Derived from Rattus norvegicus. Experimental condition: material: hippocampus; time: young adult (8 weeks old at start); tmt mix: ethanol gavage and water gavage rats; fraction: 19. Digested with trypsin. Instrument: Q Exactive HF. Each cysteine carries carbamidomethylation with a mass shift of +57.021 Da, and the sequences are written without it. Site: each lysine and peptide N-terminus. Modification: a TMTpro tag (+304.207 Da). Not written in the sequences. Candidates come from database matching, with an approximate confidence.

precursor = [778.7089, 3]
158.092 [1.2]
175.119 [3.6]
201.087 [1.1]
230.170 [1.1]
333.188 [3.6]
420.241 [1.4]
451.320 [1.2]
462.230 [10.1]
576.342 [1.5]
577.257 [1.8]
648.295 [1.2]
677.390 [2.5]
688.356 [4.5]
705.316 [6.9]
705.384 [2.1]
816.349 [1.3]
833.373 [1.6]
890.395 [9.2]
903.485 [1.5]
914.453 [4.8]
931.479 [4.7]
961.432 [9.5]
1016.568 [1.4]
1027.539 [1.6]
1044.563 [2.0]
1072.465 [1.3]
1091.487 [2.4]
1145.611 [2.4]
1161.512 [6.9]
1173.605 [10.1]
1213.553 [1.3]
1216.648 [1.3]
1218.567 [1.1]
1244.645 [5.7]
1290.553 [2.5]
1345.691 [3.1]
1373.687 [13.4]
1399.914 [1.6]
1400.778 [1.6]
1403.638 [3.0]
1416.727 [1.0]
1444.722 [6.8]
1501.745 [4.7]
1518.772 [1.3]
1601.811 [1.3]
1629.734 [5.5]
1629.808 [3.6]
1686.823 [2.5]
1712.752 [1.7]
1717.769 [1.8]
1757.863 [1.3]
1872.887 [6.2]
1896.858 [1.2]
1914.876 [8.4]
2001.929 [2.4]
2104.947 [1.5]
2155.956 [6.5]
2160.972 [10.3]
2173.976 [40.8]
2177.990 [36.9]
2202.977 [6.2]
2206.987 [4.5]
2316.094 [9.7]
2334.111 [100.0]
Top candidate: DREPELEAEAGQGADEASR
Estimated confidence: confident, 99%
Modifications: only the fixed ones; Elemental formula: C88[13C]7H153N27[15N]2O39; Mass error: -0.3 ppm; Matched intensity: 67%; Bond coverage: 16 of 18; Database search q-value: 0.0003; Precursor neutral mass: 2333.105 Da; Order not fixed by the main ion series: P4-E5, A17-S18
Ion assignments: 158.09 [y1-NH3], 175.12 [y1], 333.19 [y3], 420.24 [b1], 462.23 [y4], 576.34 [b2], 577.26 [y5], 648.30 [y6], 677.39 [a3], 688.36 [b3-NH3], 705.32 [y7], 705.38 [b3], 816.35 [y8-NH3], 833.37 [y8], 890.40 [y9], 903.49 [a5], 914.45 [b5-NH3], 931.48 [b5], 961.43 [y10], 1016.57 [a6], 1027.54 [b6-NH3], 1044.56 [b6], 1072.47 [y11-H2O], 1145.61 [a7], 1161.51 [y12], 1173.61 [b7], 1216.65 [a8], 1244.65 [b8], 1290.55 [y13], 1345.69 [a9], 1373.69 [b9], 1403.64 [y14], 1416.73 [a10], 1444.72 [b10], 1501.75 [b11], 1601.81 [a12], 1629.73 [y16], 1629.81 [b12], 1686.82 [b13], 1757.86 [b14], 1872.89 [b15], 1896.86 [y18-H2O], 1914.88 [y18], 2001.93 [b16], 2334.11 [precursor]